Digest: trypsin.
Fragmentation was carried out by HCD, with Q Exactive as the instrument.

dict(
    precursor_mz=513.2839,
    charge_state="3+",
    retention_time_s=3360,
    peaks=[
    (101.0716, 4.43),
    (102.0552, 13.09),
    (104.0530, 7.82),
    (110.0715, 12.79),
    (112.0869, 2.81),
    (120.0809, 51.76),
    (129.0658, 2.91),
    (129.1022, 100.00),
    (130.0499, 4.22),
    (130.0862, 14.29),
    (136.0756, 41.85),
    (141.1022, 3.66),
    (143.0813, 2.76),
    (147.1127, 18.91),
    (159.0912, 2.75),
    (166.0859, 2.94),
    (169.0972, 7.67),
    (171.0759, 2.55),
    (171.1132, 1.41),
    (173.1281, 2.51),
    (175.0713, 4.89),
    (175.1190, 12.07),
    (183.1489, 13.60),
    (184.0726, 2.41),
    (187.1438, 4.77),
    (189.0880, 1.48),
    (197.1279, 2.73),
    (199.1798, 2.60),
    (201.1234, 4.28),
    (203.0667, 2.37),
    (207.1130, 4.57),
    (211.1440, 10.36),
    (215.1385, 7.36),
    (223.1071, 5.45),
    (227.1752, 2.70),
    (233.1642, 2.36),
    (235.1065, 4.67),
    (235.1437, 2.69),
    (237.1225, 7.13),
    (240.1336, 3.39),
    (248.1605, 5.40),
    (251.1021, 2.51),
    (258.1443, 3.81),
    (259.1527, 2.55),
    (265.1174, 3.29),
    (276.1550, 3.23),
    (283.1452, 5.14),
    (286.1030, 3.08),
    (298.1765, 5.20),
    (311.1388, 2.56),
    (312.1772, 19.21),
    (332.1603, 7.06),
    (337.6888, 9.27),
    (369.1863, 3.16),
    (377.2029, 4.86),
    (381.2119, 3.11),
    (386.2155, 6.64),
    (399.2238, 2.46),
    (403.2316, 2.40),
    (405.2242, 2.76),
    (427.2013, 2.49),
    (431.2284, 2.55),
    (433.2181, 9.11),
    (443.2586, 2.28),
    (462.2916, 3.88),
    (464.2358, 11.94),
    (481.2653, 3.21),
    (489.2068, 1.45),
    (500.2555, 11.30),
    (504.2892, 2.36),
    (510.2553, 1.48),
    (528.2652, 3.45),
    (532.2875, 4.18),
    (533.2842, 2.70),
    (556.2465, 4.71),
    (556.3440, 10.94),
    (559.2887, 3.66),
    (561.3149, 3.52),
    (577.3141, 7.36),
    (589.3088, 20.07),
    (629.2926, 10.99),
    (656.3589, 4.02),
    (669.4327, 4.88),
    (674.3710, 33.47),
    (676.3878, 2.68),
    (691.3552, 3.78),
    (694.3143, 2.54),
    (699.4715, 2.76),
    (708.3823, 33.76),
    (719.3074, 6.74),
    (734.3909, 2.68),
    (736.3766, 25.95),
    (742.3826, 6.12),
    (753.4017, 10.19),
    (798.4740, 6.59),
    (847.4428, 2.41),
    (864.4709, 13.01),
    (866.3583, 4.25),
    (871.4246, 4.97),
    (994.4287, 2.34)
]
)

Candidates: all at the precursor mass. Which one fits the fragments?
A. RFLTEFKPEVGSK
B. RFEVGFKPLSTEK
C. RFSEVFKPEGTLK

Selected: B, RFEVGFKPLSTEK. How many b and y ions does each candidate match? 1 for A, 13 for B and 2 for C.

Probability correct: 99%
Assigned peaks: 102.0552 imm E, 112.0869 imm R-NH3, 120.0809 imm F, 129.1022 y1-H2O, 130.0862 y1-NH3, 147.1127 y1, 258.1443 y2-H2O, 276.1550 y2, 298.1765 int. PLS, 337.6888 y6^2, 377.2029 y3, 399.2238 int. PLST, 405.2242 a3, 433.2181 b3, 464.2358 y4, 481.2653 b8^2, 504.2892 a4, 528.2652 int. PLSTE, 532.2875 b4, 561.3149 a5, 577.3141 y5, 589.3088 b5, 656.3589 y6-H2O, 674.3710 y6, 708.3823 a6, 736.3766 b6, 847.4428 b7-NH3, 864.4709 b7